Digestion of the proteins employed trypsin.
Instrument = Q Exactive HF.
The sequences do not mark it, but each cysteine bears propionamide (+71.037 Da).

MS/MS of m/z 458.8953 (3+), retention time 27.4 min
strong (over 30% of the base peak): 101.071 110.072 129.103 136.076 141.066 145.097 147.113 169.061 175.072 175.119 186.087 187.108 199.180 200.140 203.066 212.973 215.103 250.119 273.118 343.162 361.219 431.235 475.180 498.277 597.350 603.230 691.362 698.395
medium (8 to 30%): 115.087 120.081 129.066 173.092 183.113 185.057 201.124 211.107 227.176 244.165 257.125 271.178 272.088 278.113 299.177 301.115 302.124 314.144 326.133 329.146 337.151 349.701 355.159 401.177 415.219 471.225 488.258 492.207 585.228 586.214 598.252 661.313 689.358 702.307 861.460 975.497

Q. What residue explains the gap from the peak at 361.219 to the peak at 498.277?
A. Measured gap 137.058 versus residue mass 137.059: a match to histidine (H).

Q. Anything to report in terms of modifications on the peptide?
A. No, none to report.

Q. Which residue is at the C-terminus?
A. Arginine, written R.

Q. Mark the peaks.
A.
175.12  y1 +R
361.22  y3 +SV
498.28  y4 +H
597.35  y5 +V
299.18  y5++
698.40  y6 +T
349.70  y6++
861.46  y7 +Y
431.24  y7++
975.50  y8 +N
488.26  y8++
186.09  b2 +AN
301.12  b3 +D
169.06  b2-NH3
273.12  a3
329.15  int. NDV
492.21  int. DVNY
110.07  immonium H
136.08  immonium Y

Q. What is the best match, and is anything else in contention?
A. ANDVNYTVHSVR (0.99)

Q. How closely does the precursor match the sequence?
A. The error is -3.4 ppm relative to the theoretical m/z of 458.8969.

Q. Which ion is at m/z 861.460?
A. Ion: y7. m/z: 861.460. Corresponds to the last 7 residues (YTVHSVR), charge 1+.

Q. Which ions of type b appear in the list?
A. b2 and b3.